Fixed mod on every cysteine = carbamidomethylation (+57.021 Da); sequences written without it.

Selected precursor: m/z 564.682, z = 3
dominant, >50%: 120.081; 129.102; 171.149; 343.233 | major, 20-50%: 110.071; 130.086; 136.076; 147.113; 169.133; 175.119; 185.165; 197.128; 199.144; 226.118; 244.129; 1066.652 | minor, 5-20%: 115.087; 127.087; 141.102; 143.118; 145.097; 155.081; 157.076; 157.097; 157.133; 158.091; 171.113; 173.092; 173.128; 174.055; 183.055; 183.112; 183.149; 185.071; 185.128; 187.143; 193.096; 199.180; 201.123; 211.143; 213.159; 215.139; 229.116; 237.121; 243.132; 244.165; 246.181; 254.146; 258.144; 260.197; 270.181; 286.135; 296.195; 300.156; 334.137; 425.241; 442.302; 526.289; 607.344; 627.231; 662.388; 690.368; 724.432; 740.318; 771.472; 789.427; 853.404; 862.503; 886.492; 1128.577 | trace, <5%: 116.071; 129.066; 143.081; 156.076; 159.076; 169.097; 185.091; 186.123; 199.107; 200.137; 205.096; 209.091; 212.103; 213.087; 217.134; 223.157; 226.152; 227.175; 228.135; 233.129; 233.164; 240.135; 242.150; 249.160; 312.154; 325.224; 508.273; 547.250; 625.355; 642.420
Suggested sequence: VVALDKPVVETVVPVK 99%
Modified residues: none
Molecular formula: C79H138N18O22
Calculated mass: 1691.0233 Da
Matched intensity: 35%
Backbone bonds with an ion: 8 of 15
Observed mass: 1691.024 Da
Matched peaks:
129.102	y1-18
171.149	a2
343.233	y3
147.113	y1
199.144	b2
1066.652	y10
130.086	y1-17
442.302	y4
425.241	internal-PVVE
270.181	b3
296.195	internal-PVV
526.289	internal-PVVET
246.181	y2
300.156	internal-ALD
625.355	internal-PVVETV
642.420	y6
325.224	y3-18

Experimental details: The study's record names Spodoptera frugiperda and Trichoplusia ni. Conditions of this sample: strain: Sf21; material: cells; extract: tryptic peptides, high pH reversed-phase prefractionated; method: MaxQuant Andromeda peak list, HCD FTMS. Protease for the digest: trypsin. These are deconvoluted peaks, so an ion of higher charge, the precursor included, can appear at its 1+ m/z.